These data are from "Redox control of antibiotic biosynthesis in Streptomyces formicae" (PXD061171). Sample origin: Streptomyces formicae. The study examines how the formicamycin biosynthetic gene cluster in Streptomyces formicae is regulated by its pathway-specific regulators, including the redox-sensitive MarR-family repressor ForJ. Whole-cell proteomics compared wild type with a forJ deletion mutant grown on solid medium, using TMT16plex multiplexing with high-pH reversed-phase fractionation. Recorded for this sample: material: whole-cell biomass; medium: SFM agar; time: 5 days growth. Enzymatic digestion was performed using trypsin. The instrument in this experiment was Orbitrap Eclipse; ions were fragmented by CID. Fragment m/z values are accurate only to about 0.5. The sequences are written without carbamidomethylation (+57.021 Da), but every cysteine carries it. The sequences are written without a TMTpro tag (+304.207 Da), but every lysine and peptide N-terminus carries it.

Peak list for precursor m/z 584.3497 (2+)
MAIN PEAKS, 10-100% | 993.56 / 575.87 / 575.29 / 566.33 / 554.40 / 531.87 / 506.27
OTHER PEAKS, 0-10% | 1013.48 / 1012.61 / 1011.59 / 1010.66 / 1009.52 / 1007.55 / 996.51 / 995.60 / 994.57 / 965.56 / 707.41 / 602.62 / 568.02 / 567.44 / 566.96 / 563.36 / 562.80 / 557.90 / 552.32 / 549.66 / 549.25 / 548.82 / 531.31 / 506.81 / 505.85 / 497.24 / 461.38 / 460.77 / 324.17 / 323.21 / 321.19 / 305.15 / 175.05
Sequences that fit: {"RAQVAYR": "35%"}
Precursor neutral mass: 1166.685 Da
Fragment annotation: y(1) (175.05), y(6) (707.41), b(1) (461.38), b(6) (993.56), y(2)-17 (321.19), a(6) (965.56), precursor-18^2+ (575.29), b(6) iso1 (994.57)